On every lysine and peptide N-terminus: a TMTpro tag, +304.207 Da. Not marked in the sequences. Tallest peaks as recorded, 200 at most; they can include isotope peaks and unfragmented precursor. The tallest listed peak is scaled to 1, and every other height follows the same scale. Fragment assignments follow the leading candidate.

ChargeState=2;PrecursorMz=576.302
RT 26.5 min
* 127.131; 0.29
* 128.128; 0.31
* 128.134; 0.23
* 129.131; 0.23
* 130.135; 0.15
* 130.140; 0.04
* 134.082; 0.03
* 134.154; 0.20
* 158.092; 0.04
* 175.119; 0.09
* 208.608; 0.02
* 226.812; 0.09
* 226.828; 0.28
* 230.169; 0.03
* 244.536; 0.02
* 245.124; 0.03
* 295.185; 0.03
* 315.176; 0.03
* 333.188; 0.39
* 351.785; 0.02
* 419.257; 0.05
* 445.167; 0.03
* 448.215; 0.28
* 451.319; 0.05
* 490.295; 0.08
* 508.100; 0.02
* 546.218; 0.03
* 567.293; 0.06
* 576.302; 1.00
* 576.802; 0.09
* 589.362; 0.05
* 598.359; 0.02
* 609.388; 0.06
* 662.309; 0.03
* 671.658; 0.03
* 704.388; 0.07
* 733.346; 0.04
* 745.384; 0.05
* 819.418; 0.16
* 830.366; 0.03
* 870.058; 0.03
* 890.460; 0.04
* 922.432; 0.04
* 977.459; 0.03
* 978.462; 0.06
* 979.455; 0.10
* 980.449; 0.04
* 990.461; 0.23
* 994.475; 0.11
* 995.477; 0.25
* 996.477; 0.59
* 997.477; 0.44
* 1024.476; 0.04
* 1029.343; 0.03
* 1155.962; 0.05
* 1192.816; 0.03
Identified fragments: y1 = 175.119; y3 = 333.188; y4 = 448.215; y6 = 662.309; y7 = 733.346; b1 = 419.257; b2 = 490.295; b3 = 589.362; b4 = 704.388; b5 = 819.418; b6 = 890.460; y1-NH3 = 158.092; y2-NH3 = 245.124; y3-H2O = 315.176; y5-NH3 = 546.218; precursor-H2O 2+ = 567.293; precursor 2+ = 576.302; reporter = 127.131; reporter = 128.128; reporter = 128.134; reporter = 129.131; reporter = 130.135; reporter = 130.140; reporter = 134.154; precursor 2+ M+1 = 576.802
Interpretation: NAVDN(+0.98)ASR (confidence 99%)
Formula: C40[13C]7H79N13[15N]2O18
Calculated monoisotopic mass: 1150.5903 Da
Neutral mass: 1150.589 Da

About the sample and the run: The digestion used trypsin. The mass spectrometer used for acquisition was Orbitrap Fusion Lumos.